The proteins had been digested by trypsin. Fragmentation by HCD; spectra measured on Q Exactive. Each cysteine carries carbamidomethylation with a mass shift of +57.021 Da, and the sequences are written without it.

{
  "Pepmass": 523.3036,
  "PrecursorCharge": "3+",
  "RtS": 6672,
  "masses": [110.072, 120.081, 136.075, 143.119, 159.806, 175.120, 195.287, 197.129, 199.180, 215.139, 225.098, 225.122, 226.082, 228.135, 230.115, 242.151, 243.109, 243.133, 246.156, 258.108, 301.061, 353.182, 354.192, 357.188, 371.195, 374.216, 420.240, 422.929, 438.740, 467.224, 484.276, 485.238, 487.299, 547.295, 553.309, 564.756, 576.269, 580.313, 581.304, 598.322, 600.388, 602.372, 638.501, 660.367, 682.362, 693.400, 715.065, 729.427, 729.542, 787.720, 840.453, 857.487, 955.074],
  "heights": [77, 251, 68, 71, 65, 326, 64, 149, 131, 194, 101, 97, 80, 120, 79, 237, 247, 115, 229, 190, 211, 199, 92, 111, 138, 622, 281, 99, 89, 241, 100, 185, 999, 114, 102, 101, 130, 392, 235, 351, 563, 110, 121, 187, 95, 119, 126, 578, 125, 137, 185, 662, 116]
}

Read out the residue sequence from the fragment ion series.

In neutral form, the 3+ precursor at m/z 523.3036 has a mass of 1566.889 Da.

y series | from C-terminus | start H2O + H+ (19.018):
y1 175.120: +156.102 = R
y2 246.156: +71.036 = A
y3 374.216: +128.060 = Q
y4 487.299: +113.083 = L/I
y5 600.388: +113.089 = L/I
y6 729.427: +129.039 = E
y7 857.487: +128.060 = Q
MH+ minus the last y ion: 710.41 = a gap, left open

b ladder as read from the N-terminus, with a proton (1.007) as the base:
b2 243.133: +242.126 = possibly E + L/I, or K + N
b3 371.195: +128.062 = Q
b4 485.238: +114.043 = N
b5 598.322: +113.084 = L/I

Given the precursor mass, the b ion at 598.322 and the y ion at 857.487 break bonds that are 113.09 apart: L/I

Partial sequence: <gap 242.126>QNLLQELLQAR. Mass does not tell L from I, so L stands for either.

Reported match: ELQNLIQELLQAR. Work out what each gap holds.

EL weighs 242.127, for the gap of 242.126.
Whole peptide: calculated 1566.873 Da, measured 1566.889.

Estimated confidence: secure, 99%
Explained peaks: 487.299 is y_4, 857.487 is y_7, 374.216 is y_3, 729.427 is y_6, 600.388 is y_5, 580.313 is b_5-H2O, 598.322 is b_5, 175.120 is y_1, 420.240 is y_7-H2O^2, 243.109 is int QN, 467.224 is b_4-H2O, 242.151 is int LQ, 246.156 is y_2, 353.182 is b_3-H2O, 215.139 is a_2, 258.108 is int QE, 840.453 is y_7-NH3, 485.238 is b_4, 371.195 is b_3, 228.135 is int NL, 693.400 is b_6-H2O, 243.133 is b_2, 357.188 is y_3-NH3, 484.276 is int LIQE, 225.122 is b_2-H2O, 230.115 is int QE-CO